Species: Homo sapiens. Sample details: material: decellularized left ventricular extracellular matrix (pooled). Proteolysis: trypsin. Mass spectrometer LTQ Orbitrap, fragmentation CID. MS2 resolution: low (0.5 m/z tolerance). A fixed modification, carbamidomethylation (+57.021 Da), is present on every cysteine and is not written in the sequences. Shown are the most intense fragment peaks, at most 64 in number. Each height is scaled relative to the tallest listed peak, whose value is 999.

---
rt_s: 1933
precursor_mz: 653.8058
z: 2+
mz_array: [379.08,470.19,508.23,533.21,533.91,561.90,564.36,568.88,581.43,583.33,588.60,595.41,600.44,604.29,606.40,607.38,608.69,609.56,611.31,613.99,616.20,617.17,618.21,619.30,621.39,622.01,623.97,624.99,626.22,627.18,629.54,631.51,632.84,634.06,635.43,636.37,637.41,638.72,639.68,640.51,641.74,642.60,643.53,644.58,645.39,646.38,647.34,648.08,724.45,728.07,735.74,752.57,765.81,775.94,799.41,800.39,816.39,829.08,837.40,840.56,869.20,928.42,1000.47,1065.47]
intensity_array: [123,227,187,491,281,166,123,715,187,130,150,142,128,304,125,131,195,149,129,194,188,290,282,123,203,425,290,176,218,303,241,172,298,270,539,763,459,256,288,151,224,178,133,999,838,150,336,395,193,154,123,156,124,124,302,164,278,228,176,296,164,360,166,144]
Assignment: VAAHESEIYCK
Confidence: secure
Other possibilities: -
Modified residues: only the fixed ones
Molecular formula: C56H87N15O19S
Calculated mass: 1305.6023 Da
Bond coverage: 8 of 10
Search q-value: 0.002
Protein match: Cysteine and glycine-rich protein 3 (CSRP3, P50461)
Protein positions: 49-59
Measured neutral mass: 1305.597 Da
Order not shown by the fragments: S6-E7, C10-K11
Interpreted peaks:
- 379.08: b4
- 470.19: y3
- 508.23: b5
- 533.21: y8²⁺
- 568.88: y9²⁺
- 583.33: y4
- 604.29: y10²⁺
- 644.58: prec-H2O²⁺
- 724.45: b7
- 799.41: y6
- 800.39: y6 M+1
- 837.40: b8
- 928.42: y7
- 1000.47: b9
- 1065.47: y8